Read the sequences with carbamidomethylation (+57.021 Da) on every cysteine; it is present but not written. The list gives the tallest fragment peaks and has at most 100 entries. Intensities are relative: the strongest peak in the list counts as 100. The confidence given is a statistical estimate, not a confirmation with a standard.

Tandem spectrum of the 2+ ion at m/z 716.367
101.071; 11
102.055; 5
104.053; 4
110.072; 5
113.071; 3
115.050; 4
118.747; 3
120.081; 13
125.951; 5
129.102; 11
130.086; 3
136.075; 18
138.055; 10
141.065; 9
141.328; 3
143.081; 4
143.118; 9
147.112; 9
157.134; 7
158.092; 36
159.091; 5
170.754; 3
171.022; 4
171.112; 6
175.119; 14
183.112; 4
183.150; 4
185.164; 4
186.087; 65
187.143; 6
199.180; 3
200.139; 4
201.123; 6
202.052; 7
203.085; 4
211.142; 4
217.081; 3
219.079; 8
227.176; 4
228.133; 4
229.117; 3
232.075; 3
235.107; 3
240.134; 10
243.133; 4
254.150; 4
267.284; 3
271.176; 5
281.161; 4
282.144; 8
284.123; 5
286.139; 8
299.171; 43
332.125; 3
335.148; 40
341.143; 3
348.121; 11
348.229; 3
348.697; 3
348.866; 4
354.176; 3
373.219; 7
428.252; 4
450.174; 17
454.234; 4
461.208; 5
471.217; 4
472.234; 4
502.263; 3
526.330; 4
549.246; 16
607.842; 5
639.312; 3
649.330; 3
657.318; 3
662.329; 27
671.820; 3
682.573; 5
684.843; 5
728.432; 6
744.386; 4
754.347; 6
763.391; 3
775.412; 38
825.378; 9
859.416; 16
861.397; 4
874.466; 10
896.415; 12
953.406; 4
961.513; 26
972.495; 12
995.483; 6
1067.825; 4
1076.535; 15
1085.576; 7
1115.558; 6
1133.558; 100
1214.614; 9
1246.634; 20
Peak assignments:
- 175.119: y1
- 335.148: y2
- 450.174: y3
- 549.246: y4
- 662.329: y5
- 775.412: y6
- 961.513: y8
- 1076.535: y9
- 1133.558: y10
- 1246.634: y11
- 186.087: b2
- 299.171: b3
- 471.217: b5
- 657.318: b7
- 1115.558: y10-H2O
- 281.161: b3-H2O
- 282.144: b3-NH3
- 639.312: b7-H2O
- 158.092: a2
- 271.176: a3
- 143.118: internal-IG-CO
- 171.112: internal-IG
- 199.180: internal-IL-CO
- 227.176: internal-IL
- 286.139: internal-IGD
Proposed peptide: NAIGDSVILVDCR
Est. probability: 0.99
Close rivals: none
Mods: only the fixed ones
Formula: C59H102N18O21S
Protein: Rhodanese domain-containing protein (Mp_4g02090, A0AAF6B5E6)
Residues: 122-134
Species: Marchantia polymorpha
Observed mass: 1430.719 Da
Probable second peptide in the scan: AM[Oxidation]ELIDELEPTR, 2+, precursor 716.85. Ions: b2 219.079, b3 348.121, y3 373.219, b4 461.208, y4 502.263, y6 744.386, y7 859.416, y8 972.495, y9 1085.576

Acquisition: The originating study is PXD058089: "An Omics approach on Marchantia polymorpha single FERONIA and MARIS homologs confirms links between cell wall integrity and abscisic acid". Sample from Marchantia polymorpha. Sample details: run type: fraction series; material: thallus with rhizoids; pooled conditions: Tak-1, Tak-2, Mpfer-1, Mpmri-1; extract: strong cation exchange fractionation; fraction: SCX fraction 6. Proteins were cut into peptides with trypsin. Spectra from Q Exactive Plus, fragmentation method HCD.